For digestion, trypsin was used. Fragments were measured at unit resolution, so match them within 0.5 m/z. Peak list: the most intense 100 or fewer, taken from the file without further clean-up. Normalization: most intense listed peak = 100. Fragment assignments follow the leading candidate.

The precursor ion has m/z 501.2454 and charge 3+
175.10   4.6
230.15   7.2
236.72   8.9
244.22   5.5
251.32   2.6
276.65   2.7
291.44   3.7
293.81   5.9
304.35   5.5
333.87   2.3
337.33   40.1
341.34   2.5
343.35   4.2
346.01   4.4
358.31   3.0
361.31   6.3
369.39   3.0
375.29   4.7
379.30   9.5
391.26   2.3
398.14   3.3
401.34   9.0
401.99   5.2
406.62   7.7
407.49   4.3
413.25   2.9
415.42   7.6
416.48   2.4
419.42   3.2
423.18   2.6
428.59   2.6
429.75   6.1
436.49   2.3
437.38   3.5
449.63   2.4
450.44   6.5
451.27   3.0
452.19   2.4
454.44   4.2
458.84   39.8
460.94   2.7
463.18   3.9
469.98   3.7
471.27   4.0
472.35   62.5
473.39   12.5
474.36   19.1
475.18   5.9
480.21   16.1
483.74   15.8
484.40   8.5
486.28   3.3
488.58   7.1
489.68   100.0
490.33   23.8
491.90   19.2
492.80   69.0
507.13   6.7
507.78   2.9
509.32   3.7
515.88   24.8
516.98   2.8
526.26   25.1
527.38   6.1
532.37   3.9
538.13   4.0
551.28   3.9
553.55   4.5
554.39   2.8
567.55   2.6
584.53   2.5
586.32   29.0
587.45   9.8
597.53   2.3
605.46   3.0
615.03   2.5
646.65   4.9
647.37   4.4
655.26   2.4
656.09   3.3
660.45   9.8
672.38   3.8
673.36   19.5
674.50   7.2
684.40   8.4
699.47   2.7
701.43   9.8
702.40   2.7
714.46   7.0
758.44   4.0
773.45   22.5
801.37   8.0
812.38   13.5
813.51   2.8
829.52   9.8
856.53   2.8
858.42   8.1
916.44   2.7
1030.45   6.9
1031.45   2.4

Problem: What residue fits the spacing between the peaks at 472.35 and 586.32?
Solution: For a gap of 113.97, the match is asparagine (N), with residue mass 114.04.

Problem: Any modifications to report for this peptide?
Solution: Modified: yes (oxidation on M5).

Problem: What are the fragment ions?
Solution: 175.10 (y_1); 375.29 (y_3); 472.35 (y_4); 236.72 (y_4(2+)); 586.32 (y_5); 701.43 (y_6); 829.52 (y_7); 379.30 (b_3); 526.26 (b_4); 673.36 (b_5); 337.33 (b_5(2+)); 801.37 (b_6); 401.34 (b_6(2+)); 916.44 (b_7); 458.84 (b_7(2+)); 1030.45 (b_8); 515.88 (b_8(2+)); 358.31 (y_3-NH3); 684.40 (y_6-NH3); 509.32 (b_4-NH3); 473.39 (y_4+i); 527.38 (b_4+i); 587.45 (y_5+i); 674.50 (b_5+i); 702.40 (y_6+i); 1031.45 (b_8+i)

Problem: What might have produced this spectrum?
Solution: HIQFM[Oxidation]QDNPTVR
Assignment confidence: almost certain

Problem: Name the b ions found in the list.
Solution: b3, b4, b5, b6, b7 and b8.